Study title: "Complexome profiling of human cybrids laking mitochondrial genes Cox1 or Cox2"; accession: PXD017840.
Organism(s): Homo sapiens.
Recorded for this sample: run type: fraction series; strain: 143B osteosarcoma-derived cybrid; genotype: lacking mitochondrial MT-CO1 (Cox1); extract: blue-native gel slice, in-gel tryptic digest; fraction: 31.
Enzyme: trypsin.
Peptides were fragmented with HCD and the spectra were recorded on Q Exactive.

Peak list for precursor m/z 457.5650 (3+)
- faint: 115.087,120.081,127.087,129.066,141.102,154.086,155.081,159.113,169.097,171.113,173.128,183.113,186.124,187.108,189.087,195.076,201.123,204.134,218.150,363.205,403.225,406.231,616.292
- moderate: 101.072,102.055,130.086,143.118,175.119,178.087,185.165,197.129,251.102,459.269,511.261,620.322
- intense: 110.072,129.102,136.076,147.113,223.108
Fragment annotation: y1 +K 147.113; y2 +A 218.150; y4 +TS 406.231; y6 +DV 620.322; y7++ +K[Carbamidomethyl] 403.225; y9++ +SE 511.261; b2 +SY 251.102; y1-H2O 129.102; y1-NH3 130.086; y2-NH3 201.123; a2 223.108; int(VS-CO) 159.113; int(VS-H2O) 169.097; int(VS) 187.108; int(TS) 189.087; immonium E 102.055; immonium Y 136.076
Rank 1: SYVSEK[Carbamidomethyl]DVTSAK
Confidence in the match: 70%
Other contenders: SYVSE[Carbamidomethyl]KDVTSAK (10%); SYVSEKD[Carbamidomethyl]VTSAK (10%)
The doubt is over which residue is modified.
Protein match: Leucine-rich PPR motif-containing protein, mitochondrial (LRPPRC, P42704)
Protein positions: 1327-1338